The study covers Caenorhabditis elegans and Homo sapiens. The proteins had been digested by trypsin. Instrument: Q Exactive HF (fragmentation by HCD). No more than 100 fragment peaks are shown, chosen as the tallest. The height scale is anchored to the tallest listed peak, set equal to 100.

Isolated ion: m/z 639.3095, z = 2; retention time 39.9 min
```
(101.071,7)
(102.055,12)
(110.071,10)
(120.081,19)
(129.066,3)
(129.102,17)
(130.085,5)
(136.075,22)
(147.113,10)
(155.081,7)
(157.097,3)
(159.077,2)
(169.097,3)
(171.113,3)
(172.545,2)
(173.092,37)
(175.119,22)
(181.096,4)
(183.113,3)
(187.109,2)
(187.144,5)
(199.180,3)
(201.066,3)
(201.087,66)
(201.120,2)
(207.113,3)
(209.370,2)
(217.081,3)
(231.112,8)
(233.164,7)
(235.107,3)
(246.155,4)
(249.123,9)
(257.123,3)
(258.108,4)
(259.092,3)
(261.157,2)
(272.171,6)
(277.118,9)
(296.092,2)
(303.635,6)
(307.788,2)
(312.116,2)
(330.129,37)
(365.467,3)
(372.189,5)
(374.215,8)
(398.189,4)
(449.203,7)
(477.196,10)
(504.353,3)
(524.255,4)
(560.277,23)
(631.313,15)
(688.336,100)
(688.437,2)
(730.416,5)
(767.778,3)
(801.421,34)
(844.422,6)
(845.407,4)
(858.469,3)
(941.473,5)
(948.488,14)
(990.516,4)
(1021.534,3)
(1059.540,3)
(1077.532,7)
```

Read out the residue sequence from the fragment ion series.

From precursor m/z 639.3095 and charge 2+, the neutral mass comes to 1276.604 Da.

The y-ion series, read from the C-terminus, with a start of 19.018 (water plus a proton):
y1 175.119: +156.101 = R
y2 246.155: +71.036 = A
y3 374.215: +128.060 = Q
y 560.277: +186.062 = possibly W, or A + D, or E + G
y 631.313: +71.036 = A
y 688.336: +57.023 = G
y 801.421: +113.085 = L/I
y 948.488: +147.067 = F
y 1077.532: +129.044 = E
Gap from the last y ion to MH+: 200.08 = possibly A + E

The b ladder begins at 1.007 (a proton) and is read from the N-terminus:
b2 201.087: +200.080 = possibly A + E
b3 330.129: +129.042 = E
b4 477.196: +147.067 = F

These singly charged ions give only part of the sequence: <gap 200.080>EFLGA<gap 186.062>QAR. Any L could be I.

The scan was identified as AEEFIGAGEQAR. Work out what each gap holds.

AE accounts for the 200.080 gap (calc. 200.080).
GE accounts for the 186.062 gap (calc. 186.064).
Peptide mass: 1276.605 Da (calculated).

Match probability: 0.99
Fragment annotation: 175.12 = y1 | 246.16 = y2 | 374.22 = y3 | 560.28 = y5 | 631.31 = y6 | 688.34 = y7 | 801.42 = y8 | 948.49 = y9 | 1077.53 = y10 | 201.09 = b2 | 330.13 = b3 | 477.20 = b4 | 312.12 = b3-H2O | 173.09 = a2 | 449.20 = a4 | 129.07 = GA internal | 171.11 = IG internal | 233.16 = FI-CO internal | 249.12 = EF-CO internal | 258.11 = EQ internal | 259.09 = EE internal | 261.16 = FI internal | 277.12 = EF internal | 101.07 = imm. Q | 102.06 = imm. E | 120.08 = imm. F